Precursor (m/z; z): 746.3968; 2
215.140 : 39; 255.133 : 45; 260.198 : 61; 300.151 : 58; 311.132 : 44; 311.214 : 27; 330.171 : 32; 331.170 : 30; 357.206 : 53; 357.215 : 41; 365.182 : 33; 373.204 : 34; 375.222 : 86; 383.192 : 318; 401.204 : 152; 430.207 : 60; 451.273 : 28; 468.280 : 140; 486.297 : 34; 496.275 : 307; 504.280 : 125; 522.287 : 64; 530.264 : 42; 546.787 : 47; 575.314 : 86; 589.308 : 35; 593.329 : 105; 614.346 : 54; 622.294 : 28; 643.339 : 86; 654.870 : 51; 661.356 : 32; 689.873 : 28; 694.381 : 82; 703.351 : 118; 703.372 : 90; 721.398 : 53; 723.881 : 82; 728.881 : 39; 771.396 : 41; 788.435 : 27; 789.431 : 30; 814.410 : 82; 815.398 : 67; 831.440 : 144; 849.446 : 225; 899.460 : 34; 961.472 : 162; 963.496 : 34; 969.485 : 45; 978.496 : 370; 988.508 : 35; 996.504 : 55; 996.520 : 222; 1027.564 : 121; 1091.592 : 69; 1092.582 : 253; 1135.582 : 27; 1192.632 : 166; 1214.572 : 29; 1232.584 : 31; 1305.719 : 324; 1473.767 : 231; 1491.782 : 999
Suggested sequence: DALTLFQQAFD(-h2o)LK
Estimated confidence: more likely than not
Fragment annotation: 215.14 (LT internal), 260.20 (y2), 300.15 (b3), 357.22 (y3), 383.19 (b4-H2O), 401.20 (b4), 496.28 (b5-H2O), 504.28 (y4), 575.31 (y5), 643.34 (b6-H2O), 661.36 (b6), 703.37 (y6), 771.40 (b7-H2O), 814.41 (y7-NH3), 831.44 (y7), 899.46 (b8-H2O), 961.47 (y8-NH3), 978.50 (y8), 988.51 (b9), 1091.59 (y9), 1135.58 (b10), 1192.63 (y10), 1214.57 (b11-H2O), 1232.58 (b11), 1305.72 (y11), 1491.78 (parent)

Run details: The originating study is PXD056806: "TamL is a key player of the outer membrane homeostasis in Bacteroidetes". Derived from Flavobacterium johnsoniae. Experimental condition: medium: CYE medium. Proteolytic enzyme: trypsin. Recorded on timsTOF Pro.